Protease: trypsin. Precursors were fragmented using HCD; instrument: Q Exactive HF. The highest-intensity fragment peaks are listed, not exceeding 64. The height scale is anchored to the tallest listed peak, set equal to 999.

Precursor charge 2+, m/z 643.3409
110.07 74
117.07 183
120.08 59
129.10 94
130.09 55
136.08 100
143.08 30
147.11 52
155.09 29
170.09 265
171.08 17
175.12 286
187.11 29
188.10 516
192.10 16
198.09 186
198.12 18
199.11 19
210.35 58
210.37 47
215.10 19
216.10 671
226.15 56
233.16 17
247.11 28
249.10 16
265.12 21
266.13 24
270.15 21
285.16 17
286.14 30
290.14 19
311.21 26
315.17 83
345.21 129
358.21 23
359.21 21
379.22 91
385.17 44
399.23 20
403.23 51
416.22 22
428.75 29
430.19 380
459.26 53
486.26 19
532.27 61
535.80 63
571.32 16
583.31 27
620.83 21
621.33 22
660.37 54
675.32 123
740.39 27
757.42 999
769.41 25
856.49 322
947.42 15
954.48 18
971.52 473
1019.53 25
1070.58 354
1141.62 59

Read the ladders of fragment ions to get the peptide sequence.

The precursor has m/z 643.3409 and charge 2+, which gives a neutral mass of 1284.667 Da.

y series, C-terminal end first, starting from the mass of water plus a proton (19.018):
y1 175.12: +156.10 = R
y2 290.14: +115.02 = D
y3 403.23: +113.09 = L/I
y4 532.27: +129.04 = E
y5 660.37: +128.10 = K
y6 757.42: +97.05 = P
y7 856.49: +99.07 = V
y8 971.52: +115.03 = D
y9 1070.58: +99.06 = V
y10 1141.62: +71.04 = A
MH+ minus the last y ion: 144.05 = S with the terminal +57.02

b ladder, read from the N-terminal end, beginning with a proton (1.007):
b2 216.10: +215.09 = a gap that fits N + T, or Q + S (order open)
b3 315.17: +99.07 = V
b4 430.19: +115.02 = D

The peptide [+57.0215]-SAVDVPKEIDR is the match, with a theoretical mass of 1284.667 Da. The mass differences alone cannot distinguish L from I.

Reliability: strong
Peak identities: y1+ = 175.12, y2+ = 290.14, y3+ = 403.23, y4+ = 532.27, y5+ = 660.37, y6+ = 757.42, y6++ = 379.22, y7+ = 856.49, y7++ = 428.75, y8+ = 971.52, y8++ = 486.26, y9+ = 1070.58, y9++ = 535.80, y10+ = 1141.62, y10++ = 571.32, b2+ = 216.10, b3+ = 315.17, b4+ = 430.19, y6-NH3+ = 740.39, y8-NH3+ = 954.48, b2-H2O+ = 198.09, a1+ = 117.07, a2+ = 188.10, VD-CO internal = 187.11, VD internal = 215.10, PK internal = 226.15, AVD internal = 286.14, PKEID internal = 583.31